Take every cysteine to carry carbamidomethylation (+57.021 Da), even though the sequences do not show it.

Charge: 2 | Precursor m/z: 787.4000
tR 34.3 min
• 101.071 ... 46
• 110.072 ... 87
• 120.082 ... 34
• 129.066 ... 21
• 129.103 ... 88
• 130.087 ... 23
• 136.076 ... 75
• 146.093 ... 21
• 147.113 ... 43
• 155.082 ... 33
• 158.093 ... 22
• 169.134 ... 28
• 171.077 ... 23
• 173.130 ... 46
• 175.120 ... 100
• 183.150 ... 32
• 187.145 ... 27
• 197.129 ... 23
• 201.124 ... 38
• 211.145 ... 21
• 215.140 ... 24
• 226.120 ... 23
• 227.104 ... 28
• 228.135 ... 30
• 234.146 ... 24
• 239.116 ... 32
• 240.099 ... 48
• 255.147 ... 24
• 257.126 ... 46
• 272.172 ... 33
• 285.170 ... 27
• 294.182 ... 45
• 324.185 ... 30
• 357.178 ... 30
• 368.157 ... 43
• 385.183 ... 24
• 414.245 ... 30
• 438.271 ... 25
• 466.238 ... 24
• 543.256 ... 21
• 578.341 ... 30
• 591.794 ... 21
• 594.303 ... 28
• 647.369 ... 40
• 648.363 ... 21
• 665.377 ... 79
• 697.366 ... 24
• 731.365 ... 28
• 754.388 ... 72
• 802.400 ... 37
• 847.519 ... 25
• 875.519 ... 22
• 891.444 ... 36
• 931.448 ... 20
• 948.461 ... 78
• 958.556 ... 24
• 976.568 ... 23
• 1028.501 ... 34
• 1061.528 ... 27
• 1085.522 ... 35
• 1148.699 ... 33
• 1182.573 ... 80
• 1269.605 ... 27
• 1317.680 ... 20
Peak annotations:
y1+	175.120
y2+	272.172
y4+	414.245
y7+	697.366
y8+	754.388
y9+	891.444
y10+	948.461
y13+	1317.680
b2+	257.126
b3+	385.183
y1-NH3+	158.093
y2-NH3+	255.147
y10-NH3+	931.448
b2-H2O+	239.116
b2-NH3+	240.099
b3-NH3+	368.157
b7-H2O+	802.400
a1+	101.071
imm H	110.072
Peptide candidates:
* QQQQLGHGGPEAAPR (99%)
Formula: C65H104N24O22 | Monoisotopic mass: 1572.7757 Da | Precursor mass error: +6.2 ppm | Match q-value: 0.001 | Protein match: Interferon regulatory factor 2-binding protein 2 (IRF2BP2, Q7Z5L9) | Protein's organism: Homo sapiens | Neutral mass: 1572.785 Da | Termini: one end was not made by the enzyme | Order not fixed by the main ion series: Q4-L5, G9-E11

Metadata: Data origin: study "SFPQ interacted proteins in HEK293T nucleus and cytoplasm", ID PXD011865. Sample organism: Homo sapiens. The study examines how the splicing factor SFPQ supports EMCV replication, including its relocation to the cytoplasm and interaction with ribosomal proteins. Endogenous SFPQ was immunoprecipitated from nuclear and cytoplasmic fractions of HEK293T cells, and interacting proteins were identified by mass spectrometry. Cleavage enzyme: trypsin. The spectra come from LTQ Orbitrap Elite, and fragmentation was by HCD.